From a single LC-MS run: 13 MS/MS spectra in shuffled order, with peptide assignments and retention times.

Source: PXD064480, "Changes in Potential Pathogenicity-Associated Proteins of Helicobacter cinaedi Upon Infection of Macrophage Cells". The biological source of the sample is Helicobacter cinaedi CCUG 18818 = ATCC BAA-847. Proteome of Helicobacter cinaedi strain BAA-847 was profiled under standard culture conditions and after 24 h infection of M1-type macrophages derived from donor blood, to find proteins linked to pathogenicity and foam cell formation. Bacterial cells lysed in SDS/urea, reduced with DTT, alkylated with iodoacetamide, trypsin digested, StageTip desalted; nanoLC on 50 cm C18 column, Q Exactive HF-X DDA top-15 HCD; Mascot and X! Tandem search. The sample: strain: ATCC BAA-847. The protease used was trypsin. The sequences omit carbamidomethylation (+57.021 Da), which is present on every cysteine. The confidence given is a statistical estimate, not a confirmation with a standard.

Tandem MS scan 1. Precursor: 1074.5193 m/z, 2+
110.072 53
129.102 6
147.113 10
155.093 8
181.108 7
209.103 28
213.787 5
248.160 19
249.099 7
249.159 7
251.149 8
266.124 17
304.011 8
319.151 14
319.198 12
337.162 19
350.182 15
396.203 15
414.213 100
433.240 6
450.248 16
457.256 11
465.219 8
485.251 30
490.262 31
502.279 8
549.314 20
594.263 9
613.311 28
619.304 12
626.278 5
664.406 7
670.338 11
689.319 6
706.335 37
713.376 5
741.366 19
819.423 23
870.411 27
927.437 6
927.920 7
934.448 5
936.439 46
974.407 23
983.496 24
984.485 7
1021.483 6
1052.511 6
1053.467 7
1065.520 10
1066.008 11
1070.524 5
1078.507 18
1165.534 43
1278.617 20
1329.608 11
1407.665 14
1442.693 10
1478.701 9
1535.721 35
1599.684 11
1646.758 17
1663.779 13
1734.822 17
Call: YLHAQGAEISGSDISEGNATK
How sure: 99%
Fragment assignments:
414.213  b3
110.072  imm(H)
936.439  y19^2
1165.534  y12
706.335  y7
1535.721  y16
490.262  y5
485.251  b4
613.311  b5
209.103  internal-HA
870.411  b8
983.496  b9
819.423  y8
1278.617  y13
741.366  b7
248.160  y2
337.162  internal-HAQ
1078.507  y11
1646.758  y17-NH3
1734.822  y18
450.248  internal-LHAQ
396.203  b3-H2O
1407.665  y14
1663.779  y17
319.198  y3
619.304  y6
1329.608  b13
670.338  b6
457.256  a4
1066.008  prec-NH3^2
147.113  y1
1065.520  prec-H2O^2
1442.693  b14
1478.701  y15
251.149  internal-LH
927.920  y19-NH3^2
181.108  internal-HA-CO
249.159  a2
927.437  y19-H2O^2
129.102  y1-H2O
433.240  y4
1021.483  y10
1052.511  b10-H2O
1070.524  b10
934.448  y9
713.376  a7
Recorded at 55.5 min

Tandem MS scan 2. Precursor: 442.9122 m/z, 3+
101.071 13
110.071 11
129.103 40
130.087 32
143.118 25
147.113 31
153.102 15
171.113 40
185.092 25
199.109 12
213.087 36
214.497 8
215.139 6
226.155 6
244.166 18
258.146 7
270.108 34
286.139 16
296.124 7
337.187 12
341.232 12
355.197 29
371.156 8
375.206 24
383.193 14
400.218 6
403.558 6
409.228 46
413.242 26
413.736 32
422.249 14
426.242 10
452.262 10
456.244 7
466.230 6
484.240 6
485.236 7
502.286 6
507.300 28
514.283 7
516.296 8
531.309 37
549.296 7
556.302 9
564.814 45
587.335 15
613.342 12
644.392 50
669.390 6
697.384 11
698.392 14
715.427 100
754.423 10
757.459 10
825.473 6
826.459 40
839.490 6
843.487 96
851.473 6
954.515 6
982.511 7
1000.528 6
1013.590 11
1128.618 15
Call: TPDGIQAIRPMK
How sure: 98%
Fragment assignments:
715.427  y6
843.487  y7
644.392  y5
409.228  y11^3
564.814  y10^2
129.103  y1-H2O
171.113  a2
826.459  y7-NH3
531.309  y4
213.087  internal-PD
270.108  internal-PDG
413.736  y7-NH3^2
130.087  y1-NH3
147.113  y1
507.300  y9^2
185.092  internal-PD-CO
375.206  y3
286.139  a3
1128.618  y10
422.249  y7^2
383.193  internal-PDGI
101.071  imm(Q)
341.232  internal-AIR
613.342  y11^2
199.109  b2
1013.590  y9
556.302  y10-NH3^2
371.156  b4
456.244  a5
514.283  y4-NH3
296.124  b3-H2O
484.240  b5
466.230  b5-H2O
Recorded at 55.7 min

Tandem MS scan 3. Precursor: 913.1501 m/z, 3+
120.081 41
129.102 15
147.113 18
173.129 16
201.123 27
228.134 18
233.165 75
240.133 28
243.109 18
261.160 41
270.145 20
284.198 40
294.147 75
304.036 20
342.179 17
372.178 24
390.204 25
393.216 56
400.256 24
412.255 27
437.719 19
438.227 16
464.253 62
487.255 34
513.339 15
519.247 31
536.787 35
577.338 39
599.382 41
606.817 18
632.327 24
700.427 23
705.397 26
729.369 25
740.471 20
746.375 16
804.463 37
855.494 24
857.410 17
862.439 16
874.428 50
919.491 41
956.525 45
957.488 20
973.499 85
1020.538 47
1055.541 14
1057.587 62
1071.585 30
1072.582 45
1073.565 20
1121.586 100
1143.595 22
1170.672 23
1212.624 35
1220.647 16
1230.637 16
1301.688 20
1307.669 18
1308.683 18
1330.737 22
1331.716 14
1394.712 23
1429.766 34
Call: FLEELNQVVASISSVTTDVQLAVM[Oxidation]K
How sure: 99%
Fragment assignments:
1121.586  y10
973.499  b8
294.147  y2
233.165  a2
1057.587  y10-CH4SO
464.253  y4
393.216  y3
874.428  b7
1020.538  y9
261.160  b2
120.081  imm(F)
919.491  y8
577.338  y5
804.463  y7
1212.624  b11-H2O
519.247  b4
412.255  internal-VQLA
201.123  internal-SI
705.397  y6
390.204  b3
400.256  y4-CH4SO
632.327  b5
372.178  internal-LEE
855.494  y8-CH4SO
1394.712  y13
1143.595  b10
740.471  y7-CH4SO
147.113  y1
243.109  internal-NQ
228.134  internal-LN
857.410  b7-NH3
342.179  internal-NQV
173.129  internal-SI-CO
1220.647  y11
1230.637  b11
746.375  b6
129.102  y1-H2O
513.339  y5-CH4SO
1055.541  b9-NH3
Another precursor seems to contribute: LGIIGAMVEEITPLLEK (2+), giving b3 284.198, y6 700.427, y9 1071.585, y13 1429.766
Recorded at 128.3 min

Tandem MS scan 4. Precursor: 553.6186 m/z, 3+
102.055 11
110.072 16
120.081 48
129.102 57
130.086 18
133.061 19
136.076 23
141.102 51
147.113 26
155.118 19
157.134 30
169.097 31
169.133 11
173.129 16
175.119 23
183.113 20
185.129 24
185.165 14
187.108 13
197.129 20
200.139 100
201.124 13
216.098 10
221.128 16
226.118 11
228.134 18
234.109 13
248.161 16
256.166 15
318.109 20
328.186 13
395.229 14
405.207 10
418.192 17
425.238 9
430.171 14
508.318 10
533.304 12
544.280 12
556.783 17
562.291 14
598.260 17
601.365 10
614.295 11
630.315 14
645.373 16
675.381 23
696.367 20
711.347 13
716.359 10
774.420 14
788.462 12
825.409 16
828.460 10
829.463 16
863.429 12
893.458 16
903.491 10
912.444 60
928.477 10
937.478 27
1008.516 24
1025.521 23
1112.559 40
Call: NIATFSLSEYKTER
How sure: 99%
Fragment assignments:
200.139  a2
912.444  y7
120.081  imm(F)
1112.559  y9
136.076  imm(Y)
1025.521  y8
175.119  y1
696.367  y5
228.134  b2
556.783  y9^2
825.409  y6
630.315  y10^2
533.304  y4
102.055  imm(E)
405.207  y3
716.359  y12^2
Recorded at 76.3 min

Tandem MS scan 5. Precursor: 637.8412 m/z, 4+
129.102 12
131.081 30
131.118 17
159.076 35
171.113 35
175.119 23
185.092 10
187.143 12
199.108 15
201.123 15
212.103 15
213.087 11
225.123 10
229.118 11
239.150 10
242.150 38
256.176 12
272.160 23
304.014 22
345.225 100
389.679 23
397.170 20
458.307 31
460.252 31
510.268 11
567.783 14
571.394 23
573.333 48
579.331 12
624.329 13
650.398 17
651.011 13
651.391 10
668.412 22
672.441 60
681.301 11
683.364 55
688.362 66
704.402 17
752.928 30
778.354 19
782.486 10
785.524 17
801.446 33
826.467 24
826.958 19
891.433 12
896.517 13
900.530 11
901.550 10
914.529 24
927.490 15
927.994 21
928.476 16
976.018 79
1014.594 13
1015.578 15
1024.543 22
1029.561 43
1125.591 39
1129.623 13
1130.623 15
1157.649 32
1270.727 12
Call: SALQTPPSDFPHIKDIIDIDGLR
How sure: 99%
Fragment assignments:
345.225  y3
976.018  y17^2
688.362  y6
683.364  y18^3
573.333  y5
1029.561  y9
242.150  internal-LQ
171.113  internal-GL
159.076  b2
801.446  y7
1157.649  y10
460.252  y4
752.928  y13^2
131.081  a2
826.467  y14^2
914.529  y8
175.119  y1
272.160  b3
1024.543  y18^2
927.994  y16^2 iso1
397.170  internal-PPSD
704.402  y12^2
927.490  y16^2
199.108  internal-TP
201.123  internal-DI-CO
896.517  y8-H2O
651.011  y17^3
579.331  y10^2
1270.727  y11
681.301  internal-PSDFPH
229.118  internal-DI
185.092  internal-PS
Another precursor seems to contribute: VRPTLTLDGGDITLLGIR (3+), giving b2 256.176, y4 458.307, y5 571.394, b6 668.412, y6 672.441, y7 785.524, y10 1014.594, b11 1125.591, y11 1129.623
Recorded at 113.5 min

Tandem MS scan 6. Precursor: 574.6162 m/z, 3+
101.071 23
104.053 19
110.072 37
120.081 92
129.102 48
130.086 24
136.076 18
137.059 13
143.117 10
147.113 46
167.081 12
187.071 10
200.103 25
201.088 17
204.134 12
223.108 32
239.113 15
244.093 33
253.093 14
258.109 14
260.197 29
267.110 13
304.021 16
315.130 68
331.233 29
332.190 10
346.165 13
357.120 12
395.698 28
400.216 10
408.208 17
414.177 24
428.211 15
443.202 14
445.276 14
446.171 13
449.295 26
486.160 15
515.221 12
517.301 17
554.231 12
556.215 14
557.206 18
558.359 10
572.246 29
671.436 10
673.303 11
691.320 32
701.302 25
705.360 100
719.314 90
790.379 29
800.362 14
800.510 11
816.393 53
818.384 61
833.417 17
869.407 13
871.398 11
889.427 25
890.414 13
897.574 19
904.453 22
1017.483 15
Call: FEHTGFVAQMGGEAIK
How sure: 99%
Fragment assignments:
705.360  y7
120.081  imm(F)
719.314  b6
315.130  internal-GGEA
818.384  b7
816.393  y8-NH3
129.102  y1-H2O
147.113  y1
110.072  imm(H)
244.093  internal-GGE
691.320  a6
572.246  b5
260.197  y2
331.233  y3
701.302  b6-H2O
889.427  b8
200.103  internal-AQ
414.177  b3
130.086  y1-NH3
101.071  imm(Q)
904.453  y9
104.053  imm(M)
408.208  y8-H2O^2
201.088  internal-EA
517.301  y5
833.417  y8
1017.483  b9
239.113  internal-HT
258.109  internal-GEA
443.202  internal-HTGF
267.110  internal-EH
554.231  b5-H2O
515.221  b4
187.071  internal-GE
Recorded at 74.6 min

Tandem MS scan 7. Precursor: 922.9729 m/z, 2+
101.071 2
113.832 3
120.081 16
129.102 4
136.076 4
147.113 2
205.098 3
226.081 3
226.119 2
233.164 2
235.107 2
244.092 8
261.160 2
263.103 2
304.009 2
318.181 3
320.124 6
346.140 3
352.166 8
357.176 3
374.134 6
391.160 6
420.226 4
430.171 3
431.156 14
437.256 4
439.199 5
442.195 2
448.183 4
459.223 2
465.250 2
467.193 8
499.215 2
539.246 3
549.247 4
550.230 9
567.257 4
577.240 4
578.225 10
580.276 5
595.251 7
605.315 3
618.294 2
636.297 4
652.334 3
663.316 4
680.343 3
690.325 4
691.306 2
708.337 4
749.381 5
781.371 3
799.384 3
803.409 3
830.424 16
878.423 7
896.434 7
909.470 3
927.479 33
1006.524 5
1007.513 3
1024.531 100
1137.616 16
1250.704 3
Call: QDFGFILPPPQSELEK
How sure: 99%
Fragment assignments:
1024.531  y9
927.479  y8
830.424  y7
1137.616  y10
120.081  imm(F)
431.156  b4-NH3
578.225  b5-NH3
244.092  b2
352.166  internal-FGF
467.193  internal-DFGF
595.251  b5
391.160  b3
320.124  internal-DFG
374.134  b3-NH3
1006.524  y9-H2O
448.183  b4
708.337  b6
577.240  b5-H2O
636.297  internal-PPPQSE
420.226  internal-PPPQ
690.325  b6-H2O
567.257  a5
129.102  y1-H2O
605.315  y5
803.409  b7-H2O
430.171  b4-H2O
226.081  b2-H2O
680.343  a6
1007.513  y9-NH3
318.181  internal-GFI
909.470  y8-H2O
205.098  internal-FG
652.334  internal-PPQSEL
539.246  internal-PPQSE
1250.704  y11
263.103  internal-DF
226.119  internal-PQ
101.071  a1
465.250  internal-FGFI
147.113  y1
691.306  b6-NH3
442.195  internal-PQSE
261.160  internal-FI
233.164  internal-FI-CO
235.107  internal-DF-CO
Recorded at 114.8 min

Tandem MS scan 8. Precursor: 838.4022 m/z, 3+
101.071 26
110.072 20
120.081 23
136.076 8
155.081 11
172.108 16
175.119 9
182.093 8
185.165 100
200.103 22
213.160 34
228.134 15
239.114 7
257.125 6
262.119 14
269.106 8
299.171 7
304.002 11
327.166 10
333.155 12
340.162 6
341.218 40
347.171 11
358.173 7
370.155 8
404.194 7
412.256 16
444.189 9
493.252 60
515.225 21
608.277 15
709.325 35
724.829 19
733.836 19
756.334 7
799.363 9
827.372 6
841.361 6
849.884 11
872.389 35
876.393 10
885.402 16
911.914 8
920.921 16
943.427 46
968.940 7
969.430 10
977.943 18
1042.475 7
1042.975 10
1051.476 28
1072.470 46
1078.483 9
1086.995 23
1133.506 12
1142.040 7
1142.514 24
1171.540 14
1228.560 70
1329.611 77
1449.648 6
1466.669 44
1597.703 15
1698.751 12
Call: LVQAFNAATMHTGVEAYTDNFGR
How sure: 99%
Fragment assignments:
185.165  a2
1329.611  y12
1228.560  y11
493.252  y4
1072.470  y9
943.427  y8
1466.669  y13
341.218  b3
872.389  y7
709.325  y6
213.160  b2
1051.476  y19^2
101.071  imm(Q)
1142.514  y21-NH3^2
120.081  imm(F)
1086.995  y20^2
200.103  internal-QA
110.072  imm(H)
733.836  y13^2
724.829  y13-H2O^2
977.943  y18^2
920.921  y17^2
885.402  y16^2
412.256  b4
172.108  internal-QA-CO
1597.703  y14
608.277  y5
228.134  internal-VQ
262.119  internal-FN
1171.540  y10
1698.751  y15
333.155  internal-AFN
849.884  y15^2
347.171  internal-QAF
876.393  y16-H2O^2
1042.975  y19-H2O^2 iso1
969.430  y18-NH3^2
1078.483  y20-NH3^2
175.119  y1
799.363  y14^2
911.914  y17-H2O^2
269.106  internal-MH
136.076  imm(Y)
370.155  internal-TMH
299.171  internal-VQA
404.194  internal-AFNA
1042.475  y19-H2O^2
239.114  internal-HT
968.940  y18-H2O^2
358.173  internal-NAAT
841.361  y15-NH3^2
257.125  internal-NAA
1449.648  y13-NH3
Recorded at 99.2 min

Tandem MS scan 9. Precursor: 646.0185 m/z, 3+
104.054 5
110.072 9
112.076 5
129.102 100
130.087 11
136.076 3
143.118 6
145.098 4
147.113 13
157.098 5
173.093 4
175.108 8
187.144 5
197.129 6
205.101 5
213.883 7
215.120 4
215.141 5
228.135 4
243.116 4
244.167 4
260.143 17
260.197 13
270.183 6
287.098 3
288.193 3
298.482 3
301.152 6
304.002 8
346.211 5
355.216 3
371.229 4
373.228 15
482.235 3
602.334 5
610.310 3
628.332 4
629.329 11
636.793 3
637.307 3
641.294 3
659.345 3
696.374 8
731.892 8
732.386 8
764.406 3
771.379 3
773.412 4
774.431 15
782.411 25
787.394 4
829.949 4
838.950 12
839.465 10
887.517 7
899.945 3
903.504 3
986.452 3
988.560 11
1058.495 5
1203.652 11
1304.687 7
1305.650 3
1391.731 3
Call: MKITASTSQTLKQEELK
How sure: 99%
Fragment assignments:
129.102  y1-H2O
782.411  y14^2
260.143  b2
774.431  y6
373.228  b3
147.113  y1
260.197  y2
838.950  y15^2
130.087  y1-NH3
1203.652  y10
988.560  y8
696.374  y12^2
731.892  y13^2
887.517  y7
1304.687  y11
602.334  y10^2
104.054  imm(M)
243.116  b2-NH3
371.229  y3-H2O
628.332  y5-H2O
773.412  y14-H2O^2
829.949  y15-H2O^2
145.098  internal-TA-CO
173.093  internal-TA
355.216  b3-H2O
1391.731  y12
Recorded at 51.1 min

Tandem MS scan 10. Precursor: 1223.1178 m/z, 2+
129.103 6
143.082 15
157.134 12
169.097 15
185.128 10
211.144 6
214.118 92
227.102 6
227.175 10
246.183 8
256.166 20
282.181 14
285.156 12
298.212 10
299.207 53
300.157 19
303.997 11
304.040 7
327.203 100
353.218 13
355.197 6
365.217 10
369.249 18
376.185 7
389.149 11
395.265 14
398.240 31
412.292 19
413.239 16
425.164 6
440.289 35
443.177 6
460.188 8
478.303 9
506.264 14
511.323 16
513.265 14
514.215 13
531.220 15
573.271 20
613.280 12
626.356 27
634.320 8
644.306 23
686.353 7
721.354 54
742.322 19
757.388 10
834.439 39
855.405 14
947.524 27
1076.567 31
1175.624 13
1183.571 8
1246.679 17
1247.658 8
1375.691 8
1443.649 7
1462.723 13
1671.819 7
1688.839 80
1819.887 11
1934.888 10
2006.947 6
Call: AAAILADMPESEAVEILSQMEVK
How sure: 99%
Fragment assignments:
327.203  b4
214.118  b3
1688.839  y15
721.354  y6
299.207  a4
834.439  y7
440.289  b5
1076.567  y9
626.356  b7
947.524  y8
256.166  internal-AAI
300.157  internal-LAD
412.292  a5
369.249  internal-AAIL
1246.679  y11
511.323  b6
413.239  internal-ILAD
143.082  b2
506.264  y4
1175.624  y10
1462.723  y13
514.215  internal-PESEA
613.280  internal-PESEAV
157.134  internal-AI-CO
389.149  internal-QME
1819.887  y16
757.388  b8
1934.888  y17
227.175  internal-IL
298.212  internal-AIL
185.128  internal-AI
1375.691  y12
246.183  y2
634.320  y5
1671.819  y15-NH3
227.102  internal-PE
443.177  internal-PESE
129.103  y1-H2O
Recorded at 124.5 min

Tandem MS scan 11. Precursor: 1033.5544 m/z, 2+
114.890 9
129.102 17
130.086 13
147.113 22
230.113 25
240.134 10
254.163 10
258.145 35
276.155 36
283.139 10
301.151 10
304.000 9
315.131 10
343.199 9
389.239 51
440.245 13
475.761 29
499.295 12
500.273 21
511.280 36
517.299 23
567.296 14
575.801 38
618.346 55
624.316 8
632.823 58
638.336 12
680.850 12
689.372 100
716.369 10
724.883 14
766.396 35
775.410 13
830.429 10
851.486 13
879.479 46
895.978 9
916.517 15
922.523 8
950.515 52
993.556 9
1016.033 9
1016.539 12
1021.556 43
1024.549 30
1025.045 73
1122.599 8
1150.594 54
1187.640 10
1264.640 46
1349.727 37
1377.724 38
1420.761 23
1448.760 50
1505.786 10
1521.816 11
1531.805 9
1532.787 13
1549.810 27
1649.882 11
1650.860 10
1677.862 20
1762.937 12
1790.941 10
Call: RPQANAQLAAENIATQLEK
How sure: 99%
Fragment assignments:
1025.045  prec-NH3^2
632.823  b12^2
618.346  y5
1150.594  b11
950.515  b9
389.239  y3
1448.760  b14
879.479  b8
1264.640  b12
1021.556  b10
575.801  b11^2
1377.724  b13
1349.727  a13
276.155  y2
511.280  b10^2
258.145  y2-H2O
766.396  b7
1024.549  prec-H2O^2
475.761  b9^2
1549.810  b15
230.113  internal-TQ
1420.761  a14
517.299  y4
147.113  y1
500.273  y4-NH3
1677.862  b16
129.102  y1-H2O
916.517  y8
567.296  b5
724.883  b14^2
1532.787  b15-NH3
130.086  y1-NH3
851.486  a8
775.410  b15^2
638.336  b6
680.850  b13-NH3^2
1521.816  a15
301.151  internal-ATQ
1790.941  b17
254.163  b2
315.131  internal-AEN
830.429  b16-H2O^2
283.139  internal-ATQ-H2O
716.369  b14-NH3^2
895.978  b17^2
993.556  a10
343.199  internal-TQL
1531.805  b15-H2O
624.316  b12-NH3^2
922.523  a9
1122.599  a11
Recorded at 83.9 min

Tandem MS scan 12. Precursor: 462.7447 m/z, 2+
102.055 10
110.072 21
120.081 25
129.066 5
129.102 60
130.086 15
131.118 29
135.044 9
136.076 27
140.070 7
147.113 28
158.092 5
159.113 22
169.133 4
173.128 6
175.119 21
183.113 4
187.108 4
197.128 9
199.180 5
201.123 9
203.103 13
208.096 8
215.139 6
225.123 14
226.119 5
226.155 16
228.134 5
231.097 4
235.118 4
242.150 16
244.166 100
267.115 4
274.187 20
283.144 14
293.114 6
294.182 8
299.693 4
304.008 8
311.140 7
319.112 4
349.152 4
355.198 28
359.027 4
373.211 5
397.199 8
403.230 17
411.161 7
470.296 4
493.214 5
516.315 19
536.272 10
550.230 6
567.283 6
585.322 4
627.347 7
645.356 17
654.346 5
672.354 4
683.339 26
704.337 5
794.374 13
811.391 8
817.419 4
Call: LQFYEPK
How sure: 99%
Fragment assignments:
244.166  y2
129.102  y1-H2O
355.198  y3-H2O
147.113  y1
136.076  imm(Y)
683.339  y5
120.081  imm(F)
226.155  y2-H2O
242.150  b2
130.086  y1-NH3
225.123  b2-NH3
794.374  y6-NH3
536.272  y4
102.055  imm(E)
811.391  y6
397.199  y6-H2O^2
373.211  y3
Recorded at 62.7 min

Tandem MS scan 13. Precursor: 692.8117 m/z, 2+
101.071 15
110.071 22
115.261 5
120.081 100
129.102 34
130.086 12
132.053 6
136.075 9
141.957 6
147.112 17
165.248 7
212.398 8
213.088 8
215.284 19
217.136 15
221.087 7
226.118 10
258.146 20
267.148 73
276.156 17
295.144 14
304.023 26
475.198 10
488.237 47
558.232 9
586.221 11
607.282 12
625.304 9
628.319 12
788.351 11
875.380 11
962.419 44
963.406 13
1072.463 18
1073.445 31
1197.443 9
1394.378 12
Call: FFQSSYHPDEK
How sure: 99%
Fragment assignments:
120.081  imm(F)
267.148  a2
488.237  y4
962.419  y8
129.102  y1-H2O
1073.445  y9-NH3
110.071  imm(H)
258.146  y2-H2O
1072.463  y9-H2O
276.156  y2
147.112  y1
101.071  imm(Q)
295.144  b2
607.282  y5-H2O
130.086  y1-NH3
788.351  y6
875.380  y7
625.304  y5
136.075  imm(Y)
213.088  internal-PD
Recorded at 46.0 min